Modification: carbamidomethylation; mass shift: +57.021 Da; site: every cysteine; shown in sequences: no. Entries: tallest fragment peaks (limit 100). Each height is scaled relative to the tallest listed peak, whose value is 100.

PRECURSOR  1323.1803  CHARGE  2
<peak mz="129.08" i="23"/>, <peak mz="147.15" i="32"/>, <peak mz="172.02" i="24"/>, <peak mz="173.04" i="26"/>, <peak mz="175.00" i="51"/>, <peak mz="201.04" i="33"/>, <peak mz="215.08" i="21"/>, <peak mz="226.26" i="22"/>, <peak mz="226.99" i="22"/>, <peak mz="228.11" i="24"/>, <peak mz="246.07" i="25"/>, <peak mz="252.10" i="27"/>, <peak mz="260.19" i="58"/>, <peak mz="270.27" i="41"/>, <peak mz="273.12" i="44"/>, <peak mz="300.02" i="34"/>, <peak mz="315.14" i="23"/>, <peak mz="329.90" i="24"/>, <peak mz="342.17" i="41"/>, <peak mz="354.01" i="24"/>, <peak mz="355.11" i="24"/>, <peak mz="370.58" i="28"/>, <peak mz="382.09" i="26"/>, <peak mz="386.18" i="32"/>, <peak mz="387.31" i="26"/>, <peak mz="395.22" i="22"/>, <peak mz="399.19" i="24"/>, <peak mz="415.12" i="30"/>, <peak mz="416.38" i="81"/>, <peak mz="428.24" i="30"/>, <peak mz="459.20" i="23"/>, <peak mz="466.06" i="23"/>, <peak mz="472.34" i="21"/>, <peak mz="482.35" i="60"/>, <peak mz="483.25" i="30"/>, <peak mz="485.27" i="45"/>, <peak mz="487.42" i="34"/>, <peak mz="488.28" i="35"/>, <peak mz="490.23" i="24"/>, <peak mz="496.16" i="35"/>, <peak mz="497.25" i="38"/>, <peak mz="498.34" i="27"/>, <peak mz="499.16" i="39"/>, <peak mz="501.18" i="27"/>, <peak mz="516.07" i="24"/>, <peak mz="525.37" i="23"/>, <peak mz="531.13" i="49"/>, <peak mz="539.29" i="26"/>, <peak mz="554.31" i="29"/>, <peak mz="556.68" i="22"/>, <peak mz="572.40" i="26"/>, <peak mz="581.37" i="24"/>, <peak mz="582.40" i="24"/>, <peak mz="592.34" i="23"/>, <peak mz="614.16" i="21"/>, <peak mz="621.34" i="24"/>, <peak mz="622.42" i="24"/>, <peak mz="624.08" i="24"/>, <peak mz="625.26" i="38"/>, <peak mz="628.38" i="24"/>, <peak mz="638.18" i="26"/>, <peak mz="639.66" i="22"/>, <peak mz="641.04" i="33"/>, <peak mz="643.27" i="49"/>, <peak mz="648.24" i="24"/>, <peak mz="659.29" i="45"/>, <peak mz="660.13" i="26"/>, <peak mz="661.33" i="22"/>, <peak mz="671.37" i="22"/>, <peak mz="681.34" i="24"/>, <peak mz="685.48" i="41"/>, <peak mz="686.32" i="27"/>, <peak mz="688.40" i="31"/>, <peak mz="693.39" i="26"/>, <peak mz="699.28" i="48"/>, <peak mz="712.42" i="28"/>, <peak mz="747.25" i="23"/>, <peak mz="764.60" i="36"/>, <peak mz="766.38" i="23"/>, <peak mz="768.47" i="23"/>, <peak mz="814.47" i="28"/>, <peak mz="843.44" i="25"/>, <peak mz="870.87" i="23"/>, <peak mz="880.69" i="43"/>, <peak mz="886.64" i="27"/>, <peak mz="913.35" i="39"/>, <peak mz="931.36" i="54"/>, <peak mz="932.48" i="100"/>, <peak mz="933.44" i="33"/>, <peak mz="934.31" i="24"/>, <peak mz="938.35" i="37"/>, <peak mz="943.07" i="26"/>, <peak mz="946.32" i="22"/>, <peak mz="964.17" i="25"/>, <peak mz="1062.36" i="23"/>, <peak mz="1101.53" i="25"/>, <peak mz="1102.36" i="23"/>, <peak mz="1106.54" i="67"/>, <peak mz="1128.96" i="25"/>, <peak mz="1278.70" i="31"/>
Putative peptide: RGSVAIDDEGTPGQYNVLIEN(deam)GVLK (confidence 0.80)
Precursor neutral mass: 2644.346 Da
Assigned peaks: 416.38: y4; 260.19: y2; 531.13: y5; 699.28: b7; 273.12: a3; 147.15: y1; 814.47: b8; 886.64: y8; 382.09: b4-H2O; 1101.53: b11; 681.34: b7-H2O; 399.19: y4-NH3; 129.08: a1 or y1-H2O; 671.37: a7

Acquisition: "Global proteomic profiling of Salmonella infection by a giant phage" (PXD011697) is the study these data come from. This sample is of Salmonella phage SPN3US origin. For digestion, trypsin was used. The instrument in this experiment was Orbitrap Fusion Lumos. The fragment scans are low resolution (about ±0.5 m/z).